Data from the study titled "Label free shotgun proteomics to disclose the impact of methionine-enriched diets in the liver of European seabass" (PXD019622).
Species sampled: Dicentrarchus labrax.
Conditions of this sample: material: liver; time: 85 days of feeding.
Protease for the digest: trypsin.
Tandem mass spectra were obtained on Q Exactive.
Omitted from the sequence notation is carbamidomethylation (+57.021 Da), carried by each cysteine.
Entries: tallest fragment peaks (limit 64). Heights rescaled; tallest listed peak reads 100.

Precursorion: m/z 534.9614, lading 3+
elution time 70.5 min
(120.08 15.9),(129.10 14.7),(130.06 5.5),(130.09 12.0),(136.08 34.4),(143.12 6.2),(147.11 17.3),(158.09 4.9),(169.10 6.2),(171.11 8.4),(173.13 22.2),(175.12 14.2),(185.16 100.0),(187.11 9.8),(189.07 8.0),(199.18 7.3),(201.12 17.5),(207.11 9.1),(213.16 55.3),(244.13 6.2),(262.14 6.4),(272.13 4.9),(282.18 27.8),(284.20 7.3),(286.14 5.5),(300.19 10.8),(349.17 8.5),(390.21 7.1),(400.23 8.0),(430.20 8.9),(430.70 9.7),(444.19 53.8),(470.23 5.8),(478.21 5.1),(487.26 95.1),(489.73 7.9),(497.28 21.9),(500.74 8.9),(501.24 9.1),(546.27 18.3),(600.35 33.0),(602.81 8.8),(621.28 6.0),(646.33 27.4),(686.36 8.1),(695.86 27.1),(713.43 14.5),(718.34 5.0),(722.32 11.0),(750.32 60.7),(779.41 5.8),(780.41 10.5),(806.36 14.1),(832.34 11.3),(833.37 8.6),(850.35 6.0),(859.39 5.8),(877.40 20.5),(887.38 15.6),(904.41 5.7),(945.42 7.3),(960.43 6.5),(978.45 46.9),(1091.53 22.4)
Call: VLVSLLTAGRDESDK
Probability: 0.99
PTMs: none
Formula: C68H119N19O25
Precursor error: -0.0 ppm
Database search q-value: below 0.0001
Species: Dicentrarchus labrax
Measured neutral mass: 1601.862 Da
Fragment ions:
ion	m/z
y1-H2O	129.10
y1-NH3	130.09
y1	147.11
a2	185.16
b2	213.16
y2	262.14
int LVS-H2O	282.18
int LVS	300.19
y3	349.17
y8-H2O²⁺	430.20
y8-H2O²⁺ iso1	430.70
y4	478.21
y9²⁺	489.73
y10²⁺	546.27
y11²⁺	602.81
y12²⁺	646.33
y13²⁺	695.86
y7	806.36
y8-H2O	859.39
y8	877.40
y9-H2O	960.43
y9	978.45
y10	1091.53